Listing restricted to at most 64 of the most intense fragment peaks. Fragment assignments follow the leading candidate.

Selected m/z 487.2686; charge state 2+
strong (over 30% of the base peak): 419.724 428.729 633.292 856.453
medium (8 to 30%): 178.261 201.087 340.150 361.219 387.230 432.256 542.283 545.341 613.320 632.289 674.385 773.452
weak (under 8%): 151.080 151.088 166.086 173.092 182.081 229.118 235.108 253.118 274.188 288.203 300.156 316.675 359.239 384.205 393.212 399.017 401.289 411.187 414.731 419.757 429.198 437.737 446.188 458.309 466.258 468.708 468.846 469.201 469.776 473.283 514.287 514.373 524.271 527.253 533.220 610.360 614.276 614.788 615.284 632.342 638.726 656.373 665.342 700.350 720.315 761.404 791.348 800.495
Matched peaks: 428.729 b8++, 856.453 b8, 419.724 b8-H2O++, 432.256 y4, 773.452 y7, 674.385 y6, 361.219 y3, 545.341 y5, 542.283 b5, 613.320 b6, 387.230 y7++, 201.087 b2, 300.156 b3, 429.198 b4, 274.188 y2, 173.092 a2, 700.350 b7, 656.373 y6-H2O, 524.271 b5-H2O, 229.118 int EV, 411.187 b4-H2O, 514.287 a5
Potential peptides:
1. AEVELASRV | almost certain, 99%
PTMs: none
Chemical formula: C41H72N12O15
Theoretical neutral mass: 972.5240 Da
Backbone bonds with an ion: 7 of 8
Protein: Plectin (PLEC, Q15149)
Organism: Homo sapiens
Observed mass: 972.523 Da
Probably co-isolated: SETQSVSSF, 2+, precursor 486.22. Ions: 166.086 y1, 253.118 y2, 340.150 y3, 446.188 b4, 533.220 b5, 632.289 b6

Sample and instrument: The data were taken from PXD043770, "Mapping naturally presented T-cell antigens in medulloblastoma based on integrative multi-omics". Source organism: Homo sapiens. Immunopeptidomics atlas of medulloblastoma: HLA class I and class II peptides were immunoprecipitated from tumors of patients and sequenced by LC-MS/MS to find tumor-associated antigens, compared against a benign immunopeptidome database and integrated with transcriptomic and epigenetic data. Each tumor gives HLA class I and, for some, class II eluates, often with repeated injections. The sample: material: brain tumor tissue; clinical group: medulloblastoma; extract: HLA class I immunoprecipitation (W6/32). Undigested sample; no protease applied. Acquisition: CID on Orbitrap Fusion Lumos.